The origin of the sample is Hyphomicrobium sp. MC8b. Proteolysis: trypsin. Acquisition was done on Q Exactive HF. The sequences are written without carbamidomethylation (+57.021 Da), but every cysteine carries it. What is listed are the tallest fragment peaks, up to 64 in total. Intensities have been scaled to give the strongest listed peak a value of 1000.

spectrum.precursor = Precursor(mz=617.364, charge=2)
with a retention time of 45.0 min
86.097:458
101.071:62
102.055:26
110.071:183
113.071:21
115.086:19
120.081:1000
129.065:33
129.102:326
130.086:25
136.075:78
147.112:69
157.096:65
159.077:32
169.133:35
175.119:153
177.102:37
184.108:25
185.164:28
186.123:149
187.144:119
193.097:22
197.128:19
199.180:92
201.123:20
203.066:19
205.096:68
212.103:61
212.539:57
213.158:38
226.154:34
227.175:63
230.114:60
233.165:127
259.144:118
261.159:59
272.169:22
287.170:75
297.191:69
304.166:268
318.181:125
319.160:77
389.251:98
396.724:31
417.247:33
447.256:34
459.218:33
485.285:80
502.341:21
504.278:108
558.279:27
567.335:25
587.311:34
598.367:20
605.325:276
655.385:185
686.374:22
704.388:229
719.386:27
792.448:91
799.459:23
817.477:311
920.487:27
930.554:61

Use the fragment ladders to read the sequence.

Neutral precursor mass: 1232.713 Da, from m/z 617.364 at charge 2+.

y ladder, starting at 19.018 for water plus a proton, read from the C-terminus:
y1 147.112: +128.094 = K
y3 319.160: +172.048 = a gap that fits D + G (order open)
y4 447.256: +128.096 = K
y5 504.278: +57.022 = G
y6 605.325: +101.047 = T
y7 704.388: +99.063 = V
y8 817.477: +113.089 = L/I
y9 930.554: +113.077 = L/I
Remainder from the last y ion to MH+: 303.17 = a gap that fits F + R (order open)

b ions in order from the N-terminus, measured from a proton (1.007):
b? 157.096: +156.089 = a gap that fits R, or G + V (order open)
b? 304.166: +147.070 = F
b? 417.247: +113.081 = L/I

Combined: {156.089}FLLVTGK{172.048}K. These steps give only the mass of each gap. L = Leu or Ile.

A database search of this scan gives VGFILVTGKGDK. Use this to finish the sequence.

156.089: VG, 156.090 by calculation
172.048: GD, 172.048 by calculation
Its calculated mass is 1232.713 Da, and the precursor gives 1232.713.

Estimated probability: 99%
Fragment matches: 86.097 [imm L/I]; 120.081 [imm F]; 129.102 [a2]; 130.086 [y1-NH3]; 147.112 [y1]; 157.096 [b2]; 159.077 [internal-TG]; 177.102 [internal-GF-CO]; 185.164 [internal-LV-CO]; 186.123 [internal-GK]; 199.180 [internal-IL-CO]; 201.123 [internal-VT]; 205.096 [internal-GF]; 213.158 [internal-LV]; 227.175 [internal-IL]; 233.165 [internal-FI-CO]; 261.159 [internal-FI]; 287.170 [internal-TGK]; 304.166 [b3]; 318.181 [internal-GFI]; 319.160 [y3]; 389.251 [a4]; 417.247 [b4]; 447.256 [y4]; 504.278 [y5]; 587.311 [y6-H2O]; 605.325 [y6]; 686.374 [y7-H2O]; 704.388 [y7]; 799.459 [y8-H2O]; 817.477 [y8]; 930.554 [y9]